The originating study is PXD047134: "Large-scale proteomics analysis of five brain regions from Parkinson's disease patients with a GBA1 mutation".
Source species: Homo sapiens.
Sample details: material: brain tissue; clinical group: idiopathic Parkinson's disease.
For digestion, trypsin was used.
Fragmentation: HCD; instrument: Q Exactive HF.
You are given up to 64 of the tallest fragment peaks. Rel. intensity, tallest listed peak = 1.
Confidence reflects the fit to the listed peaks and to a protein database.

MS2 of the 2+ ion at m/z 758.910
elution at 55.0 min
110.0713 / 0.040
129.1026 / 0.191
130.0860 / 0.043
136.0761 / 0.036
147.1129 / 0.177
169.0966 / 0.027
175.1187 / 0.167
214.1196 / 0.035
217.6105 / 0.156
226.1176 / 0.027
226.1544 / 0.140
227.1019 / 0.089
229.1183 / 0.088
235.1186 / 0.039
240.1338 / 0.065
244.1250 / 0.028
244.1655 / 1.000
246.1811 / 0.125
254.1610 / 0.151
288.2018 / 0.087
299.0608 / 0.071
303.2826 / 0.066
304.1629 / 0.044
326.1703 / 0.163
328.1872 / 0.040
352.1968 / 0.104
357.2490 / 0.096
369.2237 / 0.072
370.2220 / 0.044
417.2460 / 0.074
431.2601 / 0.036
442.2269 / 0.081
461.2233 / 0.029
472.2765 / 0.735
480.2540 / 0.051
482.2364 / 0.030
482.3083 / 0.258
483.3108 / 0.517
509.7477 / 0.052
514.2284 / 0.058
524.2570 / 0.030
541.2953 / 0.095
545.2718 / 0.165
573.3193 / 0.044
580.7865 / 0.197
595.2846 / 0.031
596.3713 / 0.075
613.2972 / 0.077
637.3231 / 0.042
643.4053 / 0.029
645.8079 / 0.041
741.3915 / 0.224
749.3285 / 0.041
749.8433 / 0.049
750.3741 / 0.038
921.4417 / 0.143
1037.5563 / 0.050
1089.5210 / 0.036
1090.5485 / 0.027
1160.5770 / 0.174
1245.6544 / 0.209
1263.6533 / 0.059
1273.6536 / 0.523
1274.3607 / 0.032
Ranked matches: {"PRPEPSQEPAALPK": "near certain"}
Molecular formula: C67H109N19O21
Calculated mass: 1515.8045 Da
Share of listed intensity explained: 49%
Cleavages seen: 8 of 13
Source protein: Protein bassoon (BSN, Q9UPA5)
Residues: 881-894
Neutral mass: 1515.805 Da
Order not fixed by the main ion series: P1-R2, P3-E4, P5-E8
Fragment assignments:
110.0713 / 0.040 = ?
129.1026 / 0.191 = y_1-H2O
130.0860 / 0.043 = y_1-NH3
136.0761 / 0.036 = ?
147.1129 / 0.177 = y_1
169.0966 / 0.027 = internal-PA
175.1187 / 0.167 = ?
214.1196 / 0.035 = ?
217.6105 / 0.156 = ?
226.1176 / 0.027 = ?
226.1544 / 0.140 = y_2-H2O
227.1019 / 0.089 = internal-PE
229.1183 / 0.088 = ?
235.1186 / 0.039 = ?
240.1338 / 0.065 = internal-PAA
244.1250 / 0.028 = ?
244.1655 / 1.000 = y_2
246.1811 / 0.125 = ?
254.1610 / 0.151 = b_2
288.2018 / 0.087 = ?
299.0608 / 0.071 = ?
303.2826 / 0.066 = ?
304.1629 / 0.044 = ?
326.1703 / 0.163 = ?
328.1872 / 0.040 = ?
352.1968 / 0.104 = ?
357.2490 / 0.096 = y_3
369.2237 / 0.072 = ?
370.2220 / 0.044 = ?
417.2460 / 0.074 = ?
431.2601 / 0.036 = ?
442.2269 / 0.081 = ?
461.2233 / 0.029 = b_8 2+
472.2765 / 0.735 = ?
480.2540 / 0.051 = b_4
482.2364 / 0.030 = ?
482.3083 / 0.258 = ?
483.3108 / 0.517 = ?
509.7477 / 0.052 = b_9 2+
514.2284 / 0.058 = ?
524.2570 / 0.030 = ?
541.2953 / 0.095 = ?
545.2718 / 0.165 = b_10 2+
573.3193 / 0.044 = ?
580.7865 / 0.197 = b_11 2+
595.2846 / 0.031 = ?
596.3713 / 0.075 = y_6
613.2972 / 0.077 = ?
637.3231 / 0.042 = b_12 2+
643.4053 / 0.029 = ?
645.8079 / 0.041 = ?
741.3915 / 0.224 = ?
749.3285 / 0.041 = ?
749.8433 / 0.049 = ?
750.3741 / 0.038 = ?
921.4417 / 0.143 = b_8
1037.5563 / 0.050 = y_10
1089.5210 / 0.036 = b_10
1090.5485 / 0.027 = ?
1160.5770 / 0.174 = b_11
1245.6544 / 0.209 = y_12-H2O
1263.6533 / 0.059 = y_12
1273.6536 / 0.523 = b_12
1274.3607 / 0.032 = ?